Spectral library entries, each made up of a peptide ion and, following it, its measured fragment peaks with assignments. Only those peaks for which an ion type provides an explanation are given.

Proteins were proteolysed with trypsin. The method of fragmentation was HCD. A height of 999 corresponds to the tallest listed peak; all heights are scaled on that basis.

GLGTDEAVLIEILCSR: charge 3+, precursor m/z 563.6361
mz = 143.118 | intensity = 641 | id = a2
mz = 158.093 | intensity = 116 | id = y1-NH3
mz = 171.113 | intensity = 179 | id = b2
mz = 175.119 | intensity = 191 | id = y1
mz = 199.181 | intensity = 196 | id = LI-CO internal
mz = 215.139 | intensity = 169 | id = IE-CO internal
mz = 227.176 | intensity = 129 | id = LI internal
mz = 243.134 | intensity = 210 | id = IE internal
mz = 245.077 | intensity = 107 | id = DE internal
mz = 316.114 | intensity = 111 | id = DEA internal
mz = 348.134 | intensity = 140 | id = y3-NH3
mz = 365.160 | intensity = 666 | id = y3
mz = 478.245 | intensity = 799 | id = y4
mz = 591.329 | intensity = 916 | id = y5
mz = 626.279 | intensity = 120 | id = b7-H2O
mz = 702.362 | intensity = 132 | id = y6-H2O
mz = 720.371 | intensity = 999 | id = y6
mz = 722.382 | intensity = 148 | id = y13-H2O++
mz = 725.343 | intensity = 108 | id = b8-H2O
mz = 743.356 | intensity = 183 | id = b8
mz = 833.456 | intensity = 457 | id = y7
mz = 838.431 | intensity = 171 | id = b9-H2O
mz = 856.441 | intensity = 111 | id = b9
mz = 946.542 | intensity = 355 | id = y8
mz = 1045.613 | intensity = 141 | id = y9
Conf.: 0.99